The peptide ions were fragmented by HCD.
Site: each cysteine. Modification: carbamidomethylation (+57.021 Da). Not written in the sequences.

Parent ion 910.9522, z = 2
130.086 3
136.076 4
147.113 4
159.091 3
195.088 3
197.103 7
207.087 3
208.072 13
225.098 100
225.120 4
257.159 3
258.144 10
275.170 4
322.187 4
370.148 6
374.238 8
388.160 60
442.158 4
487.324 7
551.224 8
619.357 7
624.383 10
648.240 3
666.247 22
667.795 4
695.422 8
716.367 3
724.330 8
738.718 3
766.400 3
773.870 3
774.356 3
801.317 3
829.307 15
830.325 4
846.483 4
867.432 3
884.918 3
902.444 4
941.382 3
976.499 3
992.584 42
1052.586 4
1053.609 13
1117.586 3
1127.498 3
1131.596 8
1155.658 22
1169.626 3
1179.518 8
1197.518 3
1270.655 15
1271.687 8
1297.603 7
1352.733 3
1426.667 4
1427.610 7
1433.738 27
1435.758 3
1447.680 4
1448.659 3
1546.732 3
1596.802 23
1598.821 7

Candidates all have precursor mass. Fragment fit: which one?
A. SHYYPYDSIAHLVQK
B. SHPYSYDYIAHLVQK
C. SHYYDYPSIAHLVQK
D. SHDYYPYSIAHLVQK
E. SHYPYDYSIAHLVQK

Candidate C: SHYYDYPSIAHLVQK. Per candidate, the matched b and y ions number 19 for A, 15 for B, 22 for C, 17 for D and 17 for E.

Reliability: near certain, 99%
Peak identities:
y1-NH3 130.086
imm Y 136.076
y1 147.113
a2 197.103
b2-H2O 207.087
b2 225.098
y2-H2O 257.159
y2-NH3 258.144
y2 275.170
int IAH 322.187
b3-H2O 370.148
y3 374.238
b3 388.160
int YYD 442.158
y4 487.324
b4 551.224
int PSIAHL 619.357
y5 624.383
b5-H2O 648.240
b5 666.247
b11^2+ 667.795
y6 695.422
b12^2+ 724.330
b13^2+ 773.870
a6 801.317
b6 829.307
y14^2+ 867.432
precursor-NH3^2+ 902.444
y9 992.584
y10 1155.658
b10-H2O 1179.518
b10 1197.518
y12 1433.738
b12 1447.680
b13 1546.732
y13 1596.802